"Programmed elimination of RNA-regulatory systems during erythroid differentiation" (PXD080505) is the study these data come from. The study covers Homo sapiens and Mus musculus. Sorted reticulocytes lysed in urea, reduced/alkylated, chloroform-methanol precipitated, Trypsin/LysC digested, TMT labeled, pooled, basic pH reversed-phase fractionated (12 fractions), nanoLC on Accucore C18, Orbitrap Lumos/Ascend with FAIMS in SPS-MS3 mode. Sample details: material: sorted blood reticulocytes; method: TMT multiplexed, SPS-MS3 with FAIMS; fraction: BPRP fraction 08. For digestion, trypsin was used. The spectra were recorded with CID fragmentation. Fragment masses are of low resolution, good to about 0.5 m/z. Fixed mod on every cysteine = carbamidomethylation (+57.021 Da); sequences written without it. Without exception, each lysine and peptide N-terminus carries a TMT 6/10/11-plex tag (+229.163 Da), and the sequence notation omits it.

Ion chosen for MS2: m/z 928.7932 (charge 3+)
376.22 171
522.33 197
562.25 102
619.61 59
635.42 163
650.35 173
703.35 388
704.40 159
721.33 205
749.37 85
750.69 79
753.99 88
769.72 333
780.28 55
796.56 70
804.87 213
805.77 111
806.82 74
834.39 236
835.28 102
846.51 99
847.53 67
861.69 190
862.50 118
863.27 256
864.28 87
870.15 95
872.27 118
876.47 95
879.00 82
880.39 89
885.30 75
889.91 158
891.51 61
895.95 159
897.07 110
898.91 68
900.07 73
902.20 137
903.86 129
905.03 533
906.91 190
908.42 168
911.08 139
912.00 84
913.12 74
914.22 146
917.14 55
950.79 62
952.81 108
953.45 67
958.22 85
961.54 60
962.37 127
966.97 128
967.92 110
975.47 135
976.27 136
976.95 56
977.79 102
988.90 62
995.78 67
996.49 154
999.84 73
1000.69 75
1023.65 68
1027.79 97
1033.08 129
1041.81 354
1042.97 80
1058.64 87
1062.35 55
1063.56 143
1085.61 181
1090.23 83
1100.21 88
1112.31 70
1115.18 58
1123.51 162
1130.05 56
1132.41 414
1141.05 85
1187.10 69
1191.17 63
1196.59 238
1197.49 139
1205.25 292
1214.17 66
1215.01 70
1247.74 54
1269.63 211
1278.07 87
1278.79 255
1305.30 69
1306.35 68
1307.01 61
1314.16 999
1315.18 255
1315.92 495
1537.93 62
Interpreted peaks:
376.22  y1 +K
703.35  y4 +PTE
863.27  y5 +C
1063.56  y7 +SL
1247.74  y9 +AI
1132.41  y17^2
1196.59  y18^2 +E
522.33  b2 +YE
650.35  b3 +Q
721.33  b4 +A
834.39  b5 +I
962.37  b6 +Q
769.72  b10^2
804.87  b11^2 +A
861.69  b12^2 +I
905.03  b13^2 +S
961.54  b14^2 +L
1041.81  b15^2 +C
1090.23  b16^2 +P
1205.25  b18^2 +TE
895.95  b13-18^2
704.40  y4 13C
835.28  b5 13C
864.28  y5 13C
Shortlist:
#1 YEQAIQCYTEAISLCPTEK plus a sodium ion in place of a proton (+21.982 Da), site not determined	90%
Neutral mass: 2783.358 Da